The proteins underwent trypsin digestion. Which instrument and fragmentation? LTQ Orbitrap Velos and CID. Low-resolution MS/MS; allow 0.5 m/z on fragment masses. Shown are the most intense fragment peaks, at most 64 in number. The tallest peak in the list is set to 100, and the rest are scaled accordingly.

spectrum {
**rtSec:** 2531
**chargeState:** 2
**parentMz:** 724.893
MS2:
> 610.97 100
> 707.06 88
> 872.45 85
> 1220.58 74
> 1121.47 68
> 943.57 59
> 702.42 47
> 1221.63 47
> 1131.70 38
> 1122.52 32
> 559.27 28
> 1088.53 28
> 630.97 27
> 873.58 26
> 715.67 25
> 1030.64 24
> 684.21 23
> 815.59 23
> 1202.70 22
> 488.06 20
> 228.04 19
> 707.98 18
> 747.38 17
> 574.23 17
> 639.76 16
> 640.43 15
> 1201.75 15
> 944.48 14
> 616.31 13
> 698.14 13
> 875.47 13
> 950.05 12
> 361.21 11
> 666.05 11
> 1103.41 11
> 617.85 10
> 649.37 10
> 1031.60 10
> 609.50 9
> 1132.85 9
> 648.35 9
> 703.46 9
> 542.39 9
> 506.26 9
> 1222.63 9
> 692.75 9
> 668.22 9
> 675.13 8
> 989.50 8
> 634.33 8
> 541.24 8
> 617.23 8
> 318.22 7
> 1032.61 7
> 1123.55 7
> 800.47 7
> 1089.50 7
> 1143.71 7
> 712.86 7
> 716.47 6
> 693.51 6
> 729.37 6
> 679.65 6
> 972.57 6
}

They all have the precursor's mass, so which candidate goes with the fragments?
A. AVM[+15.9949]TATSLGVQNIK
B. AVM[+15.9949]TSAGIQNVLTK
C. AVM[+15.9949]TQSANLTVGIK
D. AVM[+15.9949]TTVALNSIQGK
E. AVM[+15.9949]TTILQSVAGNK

B, peptide AVM[+15.9949]TSAGIQNVLTK. Ion matches (b and y): 4 for A, 17 for B, 7 for C, 4 for D and 6 for E.

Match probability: 0.99
Peak labels: 361.21 (y3+); 574.23 (y5+); 702.42 (y6+); 815.59 (y7+); 872.45 (y8+); 943.57 (y9+); 1030.64 (y10+); 1131.70 (y11+); 639.76 (y12++); 318.22 (b3+); 506.26 (b5+); 634.33 (b7+); 747.38 (b8+); 875.47 (b9+); 989.50 (b10+); 1088.53 (b11+); 1201.75 (b12+); 630.97 (y12-H2O++); 559.27 (b6-H2O+); 616.31 (b7-H2O+); 729.37 (b8-H2O+); 972.57 (b10-NH3+); 703.46 (y6+ isotope); 873.58 (y8+ isotope); 944.48 (y9+ isotope); 1031.60 (y10+ isotope); 1089.50 (b11+ isotope); 1132.85 (y11+ isotope)